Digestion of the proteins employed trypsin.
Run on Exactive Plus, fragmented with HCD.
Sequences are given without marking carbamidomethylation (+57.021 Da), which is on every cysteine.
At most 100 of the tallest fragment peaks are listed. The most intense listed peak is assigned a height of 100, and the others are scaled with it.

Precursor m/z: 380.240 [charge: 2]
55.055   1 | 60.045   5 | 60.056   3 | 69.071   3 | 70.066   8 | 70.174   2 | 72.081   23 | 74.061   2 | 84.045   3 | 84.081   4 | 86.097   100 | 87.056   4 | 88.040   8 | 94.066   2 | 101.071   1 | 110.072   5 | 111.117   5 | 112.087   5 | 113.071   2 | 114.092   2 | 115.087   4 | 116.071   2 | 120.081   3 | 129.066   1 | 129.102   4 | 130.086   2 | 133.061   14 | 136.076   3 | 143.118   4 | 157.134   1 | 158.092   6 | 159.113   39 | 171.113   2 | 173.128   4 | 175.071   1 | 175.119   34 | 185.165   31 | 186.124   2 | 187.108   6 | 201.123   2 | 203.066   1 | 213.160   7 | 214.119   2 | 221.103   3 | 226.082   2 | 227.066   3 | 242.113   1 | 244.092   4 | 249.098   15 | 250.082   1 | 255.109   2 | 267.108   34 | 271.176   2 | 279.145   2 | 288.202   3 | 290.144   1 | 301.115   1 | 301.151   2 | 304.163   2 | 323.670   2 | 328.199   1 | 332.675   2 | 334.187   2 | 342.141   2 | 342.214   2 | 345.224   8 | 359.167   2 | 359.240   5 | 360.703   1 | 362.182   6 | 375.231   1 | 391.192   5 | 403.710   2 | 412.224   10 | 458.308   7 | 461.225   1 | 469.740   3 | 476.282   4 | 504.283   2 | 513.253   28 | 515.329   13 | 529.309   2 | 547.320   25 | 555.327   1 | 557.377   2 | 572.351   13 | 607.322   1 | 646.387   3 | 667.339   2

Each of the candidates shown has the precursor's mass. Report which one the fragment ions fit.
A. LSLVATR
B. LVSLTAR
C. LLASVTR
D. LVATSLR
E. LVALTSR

LVATSLR, option D. b and y ions with a match: 3 for A, 4 for B, 3 for C, 7 for D and 5 for E.

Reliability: secure
Peak annotations: 60.045 [imm S], 72.081 [imm V], 74.061 [imm T], 86.097 [imm L/I], 112.087 [imm R-NH3], 143.118 [internal VA-CO], 158.092 [y1-NH3], 171.113 [internal VA], 173.128 [internal SL-CO], 175.119 [y1], 185.165 [a2], 201.123 [internal SL], 213.160 [b2], 271.176 [y2-NH3], 288.202 [y2], 375.231 [y3], 476.282 [y4], 529.309 [y5-H2O], 547.320 [y5], 646.387 [y6]
Probably co-isolated: DQGLGLR [z=2] - 244.092 [b2], 301.115 [b3], 345.224 [y3], 458.308 [y4], 515.329 [y5]